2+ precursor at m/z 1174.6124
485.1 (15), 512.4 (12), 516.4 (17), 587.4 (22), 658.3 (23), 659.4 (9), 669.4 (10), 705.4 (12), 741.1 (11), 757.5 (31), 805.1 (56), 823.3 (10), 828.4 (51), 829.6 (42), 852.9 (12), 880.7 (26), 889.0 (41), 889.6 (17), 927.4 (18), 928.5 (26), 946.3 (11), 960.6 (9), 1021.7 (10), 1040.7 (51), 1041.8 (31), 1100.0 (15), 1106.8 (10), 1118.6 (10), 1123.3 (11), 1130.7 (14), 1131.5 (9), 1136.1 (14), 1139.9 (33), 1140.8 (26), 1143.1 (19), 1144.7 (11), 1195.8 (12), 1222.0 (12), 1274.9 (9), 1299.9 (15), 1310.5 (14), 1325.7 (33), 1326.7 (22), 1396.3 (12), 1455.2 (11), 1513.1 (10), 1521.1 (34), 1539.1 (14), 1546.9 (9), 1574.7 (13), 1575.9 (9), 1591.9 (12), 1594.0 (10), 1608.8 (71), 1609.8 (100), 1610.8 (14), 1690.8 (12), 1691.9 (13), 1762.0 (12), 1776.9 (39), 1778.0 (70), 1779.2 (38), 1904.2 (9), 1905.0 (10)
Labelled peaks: y5 516.4, y6 587.4, y7 658.3, y7 isotope 659.4, b6 669.4, y8 757.5, y17++ 805.1, y9 828.4, y19++ 889.0, y10 927.4, y11 1040.7, y11 isotope 1041.8, y12 1139.9, y12 isotope 1140.8, y14 1325.7, y14 isotope 1326.7, b16 1591.9, y17 1608.8, b17 1690.8, b17 isotope 1691.9, b18 1762.0, y19 1776.9, b20 1904.2, b20 isotope 1905.0
Possible identities:
* EVDDLPAPGEGEVLVAVAAAGVNR (prob. 99%)
Monoisotopic mass: 2347.2020 Da | Matched intensity: 47% | Bond coverage: 13 of 23 | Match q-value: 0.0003 | Stretches of unproven order: E1-L5, P8-E10, G11-E12, G21-R24

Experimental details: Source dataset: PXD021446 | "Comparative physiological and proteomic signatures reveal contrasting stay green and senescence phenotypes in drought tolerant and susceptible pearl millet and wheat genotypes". The study's record names Triticum aestivum and [Pennisetum] glaucum subsp. monodii. Comparative physiological and proteomic study of drought stress responses in drought-tolerant and susceptible genotypes of pearl millet (843-22B, ICTP8203) and wheat (White Fife, TRI 5630). Roots, leaves and seeds were collected from well-watered control and drought-stressed plants with four biological replicates per condition to define stay-green and senescence proteome signatures. Sample conditions: extract: total protein, SDS-PAGE pre-fractionated, in-gel tryptic digest. Protease used: trypsin. Precursors were fragmented using CID; instrument: LTQ Orbitrap Elite. Expect fragment mass errors of up to 0.5 m/z.